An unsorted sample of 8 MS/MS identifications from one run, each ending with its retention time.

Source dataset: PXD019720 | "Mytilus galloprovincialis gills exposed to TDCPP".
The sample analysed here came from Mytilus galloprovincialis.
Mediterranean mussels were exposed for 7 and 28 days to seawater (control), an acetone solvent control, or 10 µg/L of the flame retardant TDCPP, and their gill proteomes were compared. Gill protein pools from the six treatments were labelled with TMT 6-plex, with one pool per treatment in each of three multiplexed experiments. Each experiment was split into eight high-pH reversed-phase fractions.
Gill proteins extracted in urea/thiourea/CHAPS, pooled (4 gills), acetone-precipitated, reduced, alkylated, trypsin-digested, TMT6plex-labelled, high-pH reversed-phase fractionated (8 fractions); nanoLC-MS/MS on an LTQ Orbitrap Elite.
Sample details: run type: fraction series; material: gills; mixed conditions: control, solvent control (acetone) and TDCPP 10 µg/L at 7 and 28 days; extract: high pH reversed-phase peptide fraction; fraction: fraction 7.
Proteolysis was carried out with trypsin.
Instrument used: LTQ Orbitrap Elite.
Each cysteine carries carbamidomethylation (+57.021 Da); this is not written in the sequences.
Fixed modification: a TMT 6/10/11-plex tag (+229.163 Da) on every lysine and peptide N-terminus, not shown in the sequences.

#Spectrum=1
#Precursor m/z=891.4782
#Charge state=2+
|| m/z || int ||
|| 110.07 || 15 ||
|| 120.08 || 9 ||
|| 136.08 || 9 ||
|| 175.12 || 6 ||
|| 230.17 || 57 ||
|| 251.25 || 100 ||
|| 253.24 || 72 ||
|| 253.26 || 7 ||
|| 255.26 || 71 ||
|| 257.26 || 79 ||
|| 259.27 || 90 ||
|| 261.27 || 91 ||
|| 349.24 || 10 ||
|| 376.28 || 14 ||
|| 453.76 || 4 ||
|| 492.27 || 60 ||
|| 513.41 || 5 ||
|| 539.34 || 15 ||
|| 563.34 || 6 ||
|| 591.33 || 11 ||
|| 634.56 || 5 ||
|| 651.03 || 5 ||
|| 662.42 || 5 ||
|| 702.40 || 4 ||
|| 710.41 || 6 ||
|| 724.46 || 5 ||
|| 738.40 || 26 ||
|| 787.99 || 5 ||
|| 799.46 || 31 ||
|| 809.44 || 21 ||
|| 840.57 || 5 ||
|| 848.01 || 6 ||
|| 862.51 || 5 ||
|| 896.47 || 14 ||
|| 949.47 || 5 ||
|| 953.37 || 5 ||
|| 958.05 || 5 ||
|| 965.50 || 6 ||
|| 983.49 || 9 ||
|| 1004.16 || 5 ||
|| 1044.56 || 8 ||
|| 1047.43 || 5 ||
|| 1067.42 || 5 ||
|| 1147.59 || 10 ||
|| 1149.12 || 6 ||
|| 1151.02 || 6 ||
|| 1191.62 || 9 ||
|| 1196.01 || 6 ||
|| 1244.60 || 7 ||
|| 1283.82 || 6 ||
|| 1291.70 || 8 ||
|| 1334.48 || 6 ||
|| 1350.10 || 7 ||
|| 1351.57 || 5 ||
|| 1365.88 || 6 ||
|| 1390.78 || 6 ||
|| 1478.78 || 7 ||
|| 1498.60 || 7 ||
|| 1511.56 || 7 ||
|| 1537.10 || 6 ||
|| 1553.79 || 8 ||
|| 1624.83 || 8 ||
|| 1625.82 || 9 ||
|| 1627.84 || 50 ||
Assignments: 376.28 [y1]; 539.34 [y2]; 702.40 [y3]; 799.46 [y4]; 1044.56 [y7]; 1191.62 [y8]; 492.27 [b2]; 591.33 [b3]; 738.40 [b4]; 809.44 [b5]; 896.47 [b6]; 983.49 [b7]; 349.24 [a1]; 563.34 [a3]; 710.41 [a4]; 120.08 [imm. F]; 136.08 [imm. Y]; 230.17 [cleaved tag]
Possible identities:
1. FDVFASSPYYK (confidence 0.99)
Elution time: 168.3 minutes

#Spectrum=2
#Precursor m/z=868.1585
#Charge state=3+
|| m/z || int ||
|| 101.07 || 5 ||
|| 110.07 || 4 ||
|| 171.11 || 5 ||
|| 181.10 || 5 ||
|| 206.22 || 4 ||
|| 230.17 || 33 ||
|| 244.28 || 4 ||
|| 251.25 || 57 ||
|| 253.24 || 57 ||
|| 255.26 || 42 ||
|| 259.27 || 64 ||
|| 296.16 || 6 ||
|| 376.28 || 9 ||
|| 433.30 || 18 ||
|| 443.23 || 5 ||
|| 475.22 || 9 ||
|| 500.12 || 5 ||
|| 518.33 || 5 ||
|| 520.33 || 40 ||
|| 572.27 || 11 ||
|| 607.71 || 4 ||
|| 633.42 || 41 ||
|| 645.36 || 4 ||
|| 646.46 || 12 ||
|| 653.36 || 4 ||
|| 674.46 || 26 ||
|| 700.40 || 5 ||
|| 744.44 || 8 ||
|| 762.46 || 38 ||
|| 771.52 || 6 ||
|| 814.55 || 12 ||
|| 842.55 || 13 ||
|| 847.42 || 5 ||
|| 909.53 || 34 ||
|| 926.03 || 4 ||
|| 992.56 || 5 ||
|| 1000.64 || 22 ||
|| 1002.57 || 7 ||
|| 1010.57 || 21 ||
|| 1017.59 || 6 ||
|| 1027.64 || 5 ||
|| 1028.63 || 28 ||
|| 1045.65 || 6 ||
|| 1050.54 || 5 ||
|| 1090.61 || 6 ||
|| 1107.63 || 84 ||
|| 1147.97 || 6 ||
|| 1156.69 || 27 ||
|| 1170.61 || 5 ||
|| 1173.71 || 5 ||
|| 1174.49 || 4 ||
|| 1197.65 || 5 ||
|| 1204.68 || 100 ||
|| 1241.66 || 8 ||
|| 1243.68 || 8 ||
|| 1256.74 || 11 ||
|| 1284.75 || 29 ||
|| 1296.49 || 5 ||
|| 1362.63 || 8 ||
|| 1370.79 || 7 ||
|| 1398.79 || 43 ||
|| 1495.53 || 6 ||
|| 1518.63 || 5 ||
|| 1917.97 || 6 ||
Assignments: 376.28 [y1]; 433.30 [y2]; 520.33 [y3]; 633.42 [y4]; 762.46 [y5]; 909.53 [y6]; 1010.57 [y7]; 1107.63 [y8]; 1204.68 [y9]; 674.46 [b2]; 771.52 [b3]; 842.55 [b4]; 1028.63 [b5]; 1156.69 [b6]; 1284.75 [b7]; 1398.79 [b8]; 744.44 [y5-H2O]; 992.56 [y7-H2O]; 1090.61 [y8-NH3]; 646.46 [a2]; 814.55 [a4]; 1000.64 [a5]; 1370.79 [a8]; 296.16 [int PPT]; 443.23 [int PPTF]; 475.22 [int PTFE]; 572.27 [int PPTFE]; 101.07 [imm. Q]; 230.17 [cleaved tag]
Possible identities:
1. SKPAWQQNPPTFELSGK (confidence 0.99)
Elution time: 127.2 minutes

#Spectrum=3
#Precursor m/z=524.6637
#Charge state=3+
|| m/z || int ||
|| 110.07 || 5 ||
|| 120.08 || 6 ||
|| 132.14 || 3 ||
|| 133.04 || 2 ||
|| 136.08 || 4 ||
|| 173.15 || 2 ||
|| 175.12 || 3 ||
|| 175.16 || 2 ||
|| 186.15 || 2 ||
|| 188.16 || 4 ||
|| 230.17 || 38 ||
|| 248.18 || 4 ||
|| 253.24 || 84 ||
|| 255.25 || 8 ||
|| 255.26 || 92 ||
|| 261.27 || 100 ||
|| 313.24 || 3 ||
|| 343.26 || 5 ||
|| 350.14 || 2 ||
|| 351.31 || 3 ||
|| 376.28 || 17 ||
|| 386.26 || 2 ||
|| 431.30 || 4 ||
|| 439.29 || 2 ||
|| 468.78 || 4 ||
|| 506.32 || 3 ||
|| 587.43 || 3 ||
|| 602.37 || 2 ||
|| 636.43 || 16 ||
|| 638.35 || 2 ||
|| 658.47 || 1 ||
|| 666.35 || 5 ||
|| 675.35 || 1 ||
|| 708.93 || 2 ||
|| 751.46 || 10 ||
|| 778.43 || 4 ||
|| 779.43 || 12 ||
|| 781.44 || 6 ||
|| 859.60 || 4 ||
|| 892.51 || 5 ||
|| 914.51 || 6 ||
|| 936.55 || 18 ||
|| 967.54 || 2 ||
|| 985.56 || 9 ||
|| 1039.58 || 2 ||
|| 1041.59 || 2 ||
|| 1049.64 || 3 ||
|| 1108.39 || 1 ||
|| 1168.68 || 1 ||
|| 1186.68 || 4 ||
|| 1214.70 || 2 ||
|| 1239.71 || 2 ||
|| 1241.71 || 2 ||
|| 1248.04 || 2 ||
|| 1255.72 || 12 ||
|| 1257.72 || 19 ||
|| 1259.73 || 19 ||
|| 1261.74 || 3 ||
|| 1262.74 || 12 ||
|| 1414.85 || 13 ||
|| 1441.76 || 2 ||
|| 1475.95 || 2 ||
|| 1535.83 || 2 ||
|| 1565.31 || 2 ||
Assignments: 376.28 [y1]; 636.43 [y3]; 751.46 [y4]; 914.51 [y5]; 985.56 [y6]; 587.43 [b1]; 658.47 [b2]; 936.55 [b4]; 468.78 [b4(2+)]; 1049.64 [b5]; 506.32 [y2-NH3]; 967.54 [y6-H2O]; 120.08 [imm. F]; 136.08 [imm. Y]; 230.17 [cleaved tag]
Possible identities:
1. KAYDLFK (confidence 0.99)
Elution time: 110.7 minutes

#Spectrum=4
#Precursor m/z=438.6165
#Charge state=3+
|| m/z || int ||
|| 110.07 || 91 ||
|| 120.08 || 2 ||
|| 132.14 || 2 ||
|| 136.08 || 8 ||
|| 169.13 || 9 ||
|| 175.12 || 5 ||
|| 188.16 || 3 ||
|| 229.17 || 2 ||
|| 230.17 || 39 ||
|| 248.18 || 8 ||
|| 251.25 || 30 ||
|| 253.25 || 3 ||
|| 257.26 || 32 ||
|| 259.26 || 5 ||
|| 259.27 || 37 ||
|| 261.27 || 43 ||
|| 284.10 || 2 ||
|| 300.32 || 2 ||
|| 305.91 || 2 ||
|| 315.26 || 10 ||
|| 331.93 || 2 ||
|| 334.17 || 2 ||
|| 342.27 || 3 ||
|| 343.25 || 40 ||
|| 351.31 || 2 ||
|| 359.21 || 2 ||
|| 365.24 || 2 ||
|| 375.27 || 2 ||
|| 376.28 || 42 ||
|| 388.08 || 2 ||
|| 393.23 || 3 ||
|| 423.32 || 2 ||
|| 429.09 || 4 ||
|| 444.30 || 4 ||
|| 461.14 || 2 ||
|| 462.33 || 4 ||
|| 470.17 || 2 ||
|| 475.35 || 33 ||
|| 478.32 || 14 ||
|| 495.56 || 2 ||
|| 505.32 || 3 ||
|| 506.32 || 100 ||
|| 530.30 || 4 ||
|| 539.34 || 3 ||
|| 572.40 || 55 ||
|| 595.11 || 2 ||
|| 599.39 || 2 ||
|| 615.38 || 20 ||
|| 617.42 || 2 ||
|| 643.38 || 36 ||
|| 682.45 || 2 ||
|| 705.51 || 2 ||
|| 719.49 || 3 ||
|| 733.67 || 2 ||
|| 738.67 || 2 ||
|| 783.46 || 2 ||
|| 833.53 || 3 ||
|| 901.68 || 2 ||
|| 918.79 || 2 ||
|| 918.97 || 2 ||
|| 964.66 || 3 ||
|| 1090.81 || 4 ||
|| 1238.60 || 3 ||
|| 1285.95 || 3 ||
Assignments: 376.28 [y1]; 475.35 [y2]; 572.40 [y3]; 343.25 [b1]; 506.32 [b2]; 643.38 [b3]; 315.26 [a1]; 478.32 [a2]; 615.38 [a3]; 110.07 [imm. H]; 136.08 [imm. Y]; 230.17 [cleaved tag]
Possible identities:
1. IYHVPVK (confidence 0.95)
Elution time: 83.6 minutes

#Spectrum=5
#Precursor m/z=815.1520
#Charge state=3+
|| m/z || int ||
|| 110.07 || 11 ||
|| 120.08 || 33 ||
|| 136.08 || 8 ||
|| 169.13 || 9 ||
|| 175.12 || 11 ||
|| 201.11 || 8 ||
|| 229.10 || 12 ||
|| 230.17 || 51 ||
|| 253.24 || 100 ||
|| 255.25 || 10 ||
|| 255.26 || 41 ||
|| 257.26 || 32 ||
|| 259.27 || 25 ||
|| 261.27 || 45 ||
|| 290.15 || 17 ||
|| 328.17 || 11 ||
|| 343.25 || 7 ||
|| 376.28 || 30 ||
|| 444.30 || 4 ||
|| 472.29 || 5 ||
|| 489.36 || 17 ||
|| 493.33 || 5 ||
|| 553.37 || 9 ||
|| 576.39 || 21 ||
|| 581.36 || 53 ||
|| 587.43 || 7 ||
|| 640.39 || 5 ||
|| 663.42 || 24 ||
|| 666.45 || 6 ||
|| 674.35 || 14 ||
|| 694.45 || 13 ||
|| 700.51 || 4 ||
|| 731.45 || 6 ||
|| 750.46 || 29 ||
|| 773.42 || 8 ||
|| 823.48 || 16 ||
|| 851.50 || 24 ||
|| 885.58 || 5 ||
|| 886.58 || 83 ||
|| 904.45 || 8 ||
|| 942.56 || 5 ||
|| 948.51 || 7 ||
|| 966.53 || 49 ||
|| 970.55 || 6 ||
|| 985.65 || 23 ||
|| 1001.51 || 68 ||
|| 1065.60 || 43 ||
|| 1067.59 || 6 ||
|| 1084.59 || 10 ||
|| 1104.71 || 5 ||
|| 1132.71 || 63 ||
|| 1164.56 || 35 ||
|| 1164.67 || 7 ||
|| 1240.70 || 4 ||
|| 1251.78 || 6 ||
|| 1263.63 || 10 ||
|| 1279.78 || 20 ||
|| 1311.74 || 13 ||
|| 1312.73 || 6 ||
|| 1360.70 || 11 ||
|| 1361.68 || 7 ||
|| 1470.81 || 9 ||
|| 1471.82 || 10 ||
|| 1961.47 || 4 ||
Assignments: 376.28 [y1]; 489.36 [y2]; 576.39 [y3]; 663.42 [y4]; 750.46 [y5]; 851.50 [y6]; 966.53 [y7]; 1065.60 [y8]; 1164.67 [y9]; 1311.74 [y10]; 587.43 [b1]; 700.51 [b2]; 886.58 [b4]; 985.65 [b5]; 493.33 [b5(2+)]; 1132.71 [b6]; 1279.78 [b7]; 640.39 [b7(2+)]; 948.51 [y7-H2O]; 120.08 [imm. F]; 230.17 [cleaved tag]
Possible identities:
1. KIADVFFVVDTSSSLK (confidence 0.99)
Elution time: 181.7 minutes

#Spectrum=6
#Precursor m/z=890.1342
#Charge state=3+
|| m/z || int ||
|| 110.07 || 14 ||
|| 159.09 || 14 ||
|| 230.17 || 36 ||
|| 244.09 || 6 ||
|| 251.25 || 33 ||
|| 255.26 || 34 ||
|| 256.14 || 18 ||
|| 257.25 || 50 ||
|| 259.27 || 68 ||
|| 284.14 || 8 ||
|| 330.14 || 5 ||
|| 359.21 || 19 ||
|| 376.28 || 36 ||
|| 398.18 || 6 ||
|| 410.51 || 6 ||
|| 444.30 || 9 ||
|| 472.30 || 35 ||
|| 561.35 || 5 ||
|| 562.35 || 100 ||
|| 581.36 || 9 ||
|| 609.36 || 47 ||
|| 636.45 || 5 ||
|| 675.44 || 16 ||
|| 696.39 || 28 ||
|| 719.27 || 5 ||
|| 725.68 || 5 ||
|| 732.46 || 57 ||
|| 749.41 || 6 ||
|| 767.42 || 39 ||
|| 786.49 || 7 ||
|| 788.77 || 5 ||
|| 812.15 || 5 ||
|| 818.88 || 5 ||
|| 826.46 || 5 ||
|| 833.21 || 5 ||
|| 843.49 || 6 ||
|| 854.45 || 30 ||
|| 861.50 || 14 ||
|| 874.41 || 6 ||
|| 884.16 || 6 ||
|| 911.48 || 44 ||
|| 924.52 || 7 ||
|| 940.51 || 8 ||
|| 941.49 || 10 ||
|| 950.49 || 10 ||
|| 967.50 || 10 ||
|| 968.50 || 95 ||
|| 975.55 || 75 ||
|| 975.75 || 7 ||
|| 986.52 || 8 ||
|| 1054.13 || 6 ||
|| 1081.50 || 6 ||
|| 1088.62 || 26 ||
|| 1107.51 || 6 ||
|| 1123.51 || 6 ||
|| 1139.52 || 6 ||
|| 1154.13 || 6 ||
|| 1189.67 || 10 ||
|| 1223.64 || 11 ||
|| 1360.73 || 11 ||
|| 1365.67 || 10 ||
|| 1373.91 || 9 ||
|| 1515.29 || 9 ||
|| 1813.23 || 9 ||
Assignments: 376.28 [y1]; 562.35 [y2]; 675.44 [y3]; 732.46 [y4]; 861.50 [y5]; 975.55 [y6]; 1088.62 [y7]; 1189.67 [y8]; 1360.73 [y10]; 359.21 [b1]; 472.30 [b2]; 609.36 [b3]; 696.39 [b4]; 767.42 [b5]; 854.45 [b6]; 911.48 [b7]; 968.50 [b8]; 1365.67 [b12]; 843.49 [y5-H2O]; 749.41 [b5-H2O]; 950.49 [b8-H2O]; 444.30 [a2]; 581.36 [a3]; 826.46 [a6]; 940.51 [a8]; 244.09 [int NE]; 256.14 [int PW-CO]; 284.14 [int PW]; 330.14 [int GGNT]; 398.18 [int GGPW]; 110.07 [imm. H]; 159.09 [imm. W]; 230.17 [cleaved tag]
Possible identities:
1. EIHSASGGPWGGNTINEGIWK (confidence 0.99)
Elution time: 137.4 minutes

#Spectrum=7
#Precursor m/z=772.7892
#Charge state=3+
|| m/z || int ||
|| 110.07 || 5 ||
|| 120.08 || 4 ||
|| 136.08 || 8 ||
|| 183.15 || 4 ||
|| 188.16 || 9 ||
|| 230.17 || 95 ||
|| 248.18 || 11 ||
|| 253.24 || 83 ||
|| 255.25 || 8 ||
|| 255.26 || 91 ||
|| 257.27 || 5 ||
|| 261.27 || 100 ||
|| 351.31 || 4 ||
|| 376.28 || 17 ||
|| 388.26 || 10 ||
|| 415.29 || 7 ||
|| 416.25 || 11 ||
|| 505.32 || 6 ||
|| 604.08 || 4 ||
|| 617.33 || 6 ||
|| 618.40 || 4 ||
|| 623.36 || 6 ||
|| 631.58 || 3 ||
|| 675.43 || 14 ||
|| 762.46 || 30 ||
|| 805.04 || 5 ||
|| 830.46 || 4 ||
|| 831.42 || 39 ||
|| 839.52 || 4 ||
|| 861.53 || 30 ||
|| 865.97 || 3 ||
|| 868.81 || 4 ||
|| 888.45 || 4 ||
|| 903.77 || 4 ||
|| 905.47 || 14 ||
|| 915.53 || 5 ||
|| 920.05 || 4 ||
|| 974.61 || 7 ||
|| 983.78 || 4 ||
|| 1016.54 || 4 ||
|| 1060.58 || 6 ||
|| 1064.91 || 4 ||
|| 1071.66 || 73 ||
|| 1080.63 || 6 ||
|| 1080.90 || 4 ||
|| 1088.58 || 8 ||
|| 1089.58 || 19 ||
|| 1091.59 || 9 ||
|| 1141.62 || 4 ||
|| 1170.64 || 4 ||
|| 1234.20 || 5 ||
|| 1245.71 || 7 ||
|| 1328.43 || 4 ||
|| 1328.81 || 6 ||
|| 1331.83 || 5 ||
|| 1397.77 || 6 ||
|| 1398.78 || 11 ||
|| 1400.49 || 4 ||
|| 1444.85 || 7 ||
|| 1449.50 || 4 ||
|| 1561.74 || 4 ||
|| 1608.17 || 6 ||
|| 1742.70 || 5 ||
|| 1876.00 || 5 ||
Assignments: 376.28 [y1]; 505.32 [y2]; 618.40 [y3]; 675.43 [y4]; 762.46 [y5]; 861.53 [y6]; 974.61 [y7]; 1071.66 [y8]; 416.25 [b1]; 617.33 [b4]; 831.42 [b6]; 888.45 [b7]; 1245.71 [b8]; 623.36 [b8(2+)]; 388.26 [a1]; 230.17 [cleaved tag]
Possible identities:
1. WGGSVDGKPIVSGLEK (confidence 0.99)
Elution time: 136.8 minutes

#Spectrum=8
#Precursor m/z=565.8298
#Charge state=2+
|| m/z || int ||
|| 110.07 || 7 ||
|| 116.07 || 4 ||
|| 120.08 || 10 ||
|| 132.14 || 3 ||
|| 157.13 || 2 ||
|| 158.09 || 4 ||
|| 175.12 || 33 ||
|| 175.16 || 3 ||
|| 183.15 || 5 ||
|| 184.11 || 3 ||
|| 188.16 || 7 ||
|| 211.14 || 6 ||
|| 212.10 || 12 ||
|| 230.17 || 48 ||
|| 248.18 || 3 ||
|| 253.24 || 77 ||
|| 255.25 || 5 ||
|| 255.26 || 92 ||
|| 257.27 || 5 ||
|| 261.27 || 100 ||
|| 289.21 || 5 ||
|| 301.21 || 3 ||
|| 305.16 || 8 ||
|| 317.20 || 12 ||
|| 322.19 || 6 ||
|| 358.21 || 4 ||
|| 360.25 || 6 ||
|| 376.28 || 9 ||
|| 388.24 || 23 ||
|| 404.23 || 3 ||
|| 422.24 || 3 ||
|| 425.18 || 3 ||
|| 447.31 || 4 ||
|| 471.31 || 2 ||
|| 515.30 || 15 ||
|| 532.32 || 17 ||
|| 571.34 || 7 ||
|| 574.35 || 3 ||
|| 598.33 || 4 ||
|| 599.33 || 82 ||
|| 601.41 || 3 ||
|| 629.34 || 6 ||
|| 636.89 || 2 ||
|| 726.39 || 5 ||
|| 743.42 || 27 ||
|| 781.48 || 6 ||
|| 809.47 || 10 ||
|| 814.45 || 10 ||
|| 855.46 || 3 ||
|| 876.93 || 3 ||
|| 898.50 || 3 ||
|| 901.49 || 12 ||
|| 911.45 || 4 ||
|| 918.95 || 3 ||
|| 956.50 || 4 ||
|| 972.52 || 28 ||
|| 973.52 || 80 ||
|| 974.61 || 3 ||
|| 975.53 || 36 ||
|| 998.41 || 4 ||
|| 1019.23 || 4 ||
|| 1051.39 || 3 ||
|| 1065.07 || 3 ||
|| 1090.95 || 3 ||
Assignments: 175.12 [y1]; 322.19 [y2]; 532.32 [y4]; 743.42 [y6]; 814.45 [y7]; 317.20 [b1]; 388.24 [b2]; 599.33 [b4]; 809.47 [b6]; 158.09 [y1-NH3]; 305.16 [y2-NH3]; 515.30 [y4-NH3]; 629.34 [y5-NH3]; 726.39 [y6-NH3]; 289.21 [a1]; 360.25 [a2]; 571.34 [a4]; 781.48 [a6]; 358.21 [int PLF]; 422.24 [int PNPL]; 120.08 [imm. F]; 230.17 [cleaved tag]
Possible identities:
1. SAPNPLFR (confidence 0.98)
Elution time: 93.1 minutes